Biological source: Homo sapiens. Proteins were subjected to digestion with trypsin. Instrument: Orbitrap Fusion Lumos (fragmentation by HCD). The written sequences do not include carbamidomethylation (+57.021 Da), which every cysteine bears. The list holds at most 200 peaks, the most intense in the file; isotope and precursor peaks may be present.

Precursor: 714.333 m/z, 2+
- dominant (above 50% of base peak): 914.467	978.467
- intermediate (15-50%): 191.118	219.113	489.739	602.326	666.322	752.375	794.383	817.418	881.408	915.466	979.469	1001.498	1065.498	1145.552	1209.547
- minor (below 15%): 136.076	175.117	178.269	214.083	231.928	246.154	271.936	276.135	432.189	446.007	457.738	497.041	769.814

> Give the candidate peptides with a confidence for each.
FAGSSPSQSSM[+15.9949]VAR
ID confidence: very strong, 99%
Alternatives: none found

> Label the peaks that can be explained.
mz,ion
175.117,y1
246.154,y2
666.322,y6
794.383,y7
881.408,y8
978.467,y9
489.739,y9^2
1065.498,y10
1209.547,y12
219.113,b2
276.135,b3
602.326,y6-CH4SO
817.418,y8-CH4SO
914.467,y9-CH4SO
457.738,y9-CH4SO^2
1001.498,y10-CH4SO
1145.552,y12-CH4SO
432.189,b5-H2O
191.118,a2
915.466,y9-CH4SO 13C
979.469,y9 13C

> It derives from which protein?
Interleukin-1 receptor-associated kinase 1 (IRAK1, P51617), residues 367 to 380.

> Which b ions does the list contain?
b2 and b3.